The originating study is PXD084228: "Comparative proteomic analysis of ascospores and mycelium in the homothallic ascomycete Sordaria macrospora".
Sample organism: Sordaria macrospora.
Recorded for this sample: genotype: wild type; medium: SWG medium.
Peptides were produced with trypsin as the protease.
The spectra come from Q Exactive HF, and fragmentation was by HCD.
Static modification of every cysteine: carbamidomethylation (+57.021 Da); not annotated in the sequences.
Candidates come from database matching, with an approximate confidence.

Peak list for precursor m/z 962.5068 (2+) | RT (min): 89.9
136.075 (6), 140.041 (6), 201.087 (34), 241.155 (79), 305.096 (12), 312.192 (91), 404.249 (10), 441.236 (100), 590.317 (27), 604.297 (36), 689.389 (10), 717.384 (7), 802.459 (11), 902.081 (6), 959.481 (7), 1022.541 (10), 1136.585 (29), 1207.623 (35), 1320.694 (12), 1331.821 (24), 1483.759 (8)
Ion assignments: y4 at 404.249, y6 at 590.317, y7 at 689.389, y8 at 802.459, y10 at 1022.541, y11 at 1136.585, y12 at 1207.623, y13 at 1320.694, y14 at 1483.759, b2 at 241.155, b3 at 312.192, b4 at 441.236, b5 at 604.297, b6 at 717.384, b9 at 959.481, internal AE at 201.087, Imm-Y at 136.075
Call: [Formyl]-VLAEYLANGYLVADSGLK (confidence 90%)
Modified residues: formylation on the N-terminus